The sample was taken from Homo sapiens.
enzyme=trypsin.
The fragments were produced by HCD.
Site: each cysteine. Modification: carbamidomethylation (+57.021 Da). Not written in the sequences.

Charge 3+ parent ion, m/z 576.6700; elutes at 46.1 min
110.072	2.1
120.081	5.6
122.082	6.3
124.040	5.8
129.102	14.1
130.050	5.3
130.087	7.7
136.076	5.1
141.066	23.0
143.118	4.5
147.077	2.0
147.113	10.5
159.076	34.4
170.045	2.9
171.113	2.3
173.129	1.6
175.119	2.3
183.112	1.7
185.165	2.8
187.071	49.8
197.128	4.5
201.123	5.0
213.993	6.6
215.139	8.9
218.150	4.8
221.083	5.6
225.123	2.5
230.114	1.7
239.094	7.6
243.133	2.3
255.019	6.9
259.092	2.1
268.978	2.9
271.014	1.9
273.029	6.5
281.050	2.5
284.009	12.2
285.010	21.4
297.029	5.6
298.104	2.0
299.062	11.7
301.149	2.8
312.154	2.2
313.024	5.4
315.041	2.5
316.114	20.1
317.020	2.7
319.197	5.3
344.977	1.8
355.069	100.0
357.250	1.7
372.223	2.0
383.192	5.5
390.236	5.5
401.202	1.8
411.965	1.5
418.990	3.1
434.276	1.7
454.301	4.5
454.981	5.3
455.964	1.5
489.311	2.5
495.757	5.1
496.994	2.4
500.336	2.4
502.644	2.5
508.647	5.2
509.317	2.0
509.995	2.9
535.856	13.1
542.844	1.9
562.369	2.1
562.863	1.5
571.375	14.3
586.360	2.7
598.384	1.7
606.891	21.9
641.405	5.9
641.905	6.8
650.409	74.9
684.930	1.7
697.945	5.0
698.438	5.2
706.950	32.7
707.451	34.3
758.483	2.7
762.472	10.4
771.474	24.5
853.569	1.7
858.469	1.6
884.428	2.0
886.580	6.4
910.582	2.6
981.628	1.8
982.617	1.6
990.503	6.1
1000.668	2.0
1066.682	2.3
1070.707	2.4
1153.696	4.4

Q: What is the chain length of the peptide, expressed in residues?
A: Number of residues: 17.

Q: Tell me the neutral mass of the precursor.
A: The expression (m/z − 1.00728) × 3 evaluates to 1726.988 Da.

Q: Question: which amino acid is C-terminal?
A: K, lysine.

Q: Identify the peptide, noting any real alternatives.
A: GEELSAAAIKRIVATAK
Chance of being right: 0.99
Lower-ranked matches: none found

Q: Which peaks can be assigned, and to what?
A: 147.11 -> y1 +K; 218.15 -> y2 +A; 319.20 -> y3 +T; 390.24 -> y4 +A; 758.48 -> y7 +RIV; 886.58 -> y8 +K; 500.34 -> y9++ +I; 1070.71 -> y10 +A; 535.86 -> y10++; 571.38 -> y11++ +A; 606.89 -> y12++ +A; 650.41 -> y13++ +S; 706.95 -> y14++ +L; 771.47 -> y15++ +E; 187.07 -> b2 +GE; 316.11 -> b3 +E; 129.10 -> y1-H2O; 130.09 -> y1-NH3; 201.12 -> y2-NH3; 372.22 -> y4-H2O; 562.37 -> y11-H2O++; 562.86 -> y11-NH3++; 598.38 -> y12-NH3++; 641.41 -> y13-H2O++; 697.95 -> y14-H2O++; 698.44 -> y14-NH3++; 762.47 -> y15-H2O++; 298.10 -> b3-H2O; 159.08 -> a2; 143.12 -> internal VA-CO; 171.11 -> internal VA; 215.14 -> internal EL-CO; 225.12 -> internal EL-H2O; 230.11 -> internal SAA; 243.13 -> internal EL; 259.09 -> internal EE; 301.15 -> internal SAAA; 401.20 -> internal ELSA; 641.91 -> y13-H2O++ isotope; 707.45 -> y14++ isotope

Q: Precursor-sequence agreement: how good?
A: The error is -3.4 ppm, given a calculated m/z of 576.6720.

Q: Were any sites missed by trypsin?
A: It contains 2, located after K10 and R11.

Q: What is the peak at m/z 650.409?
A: The ion at m/z 650.409 is y13++, corresponding to the last 13 residues (SAAAIKRIVATAK), charge 2+.

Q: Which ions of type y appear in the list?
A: y1, y2, y3, y4, y7, y8, y9, y10, y11, y12, y13, y14 and y15.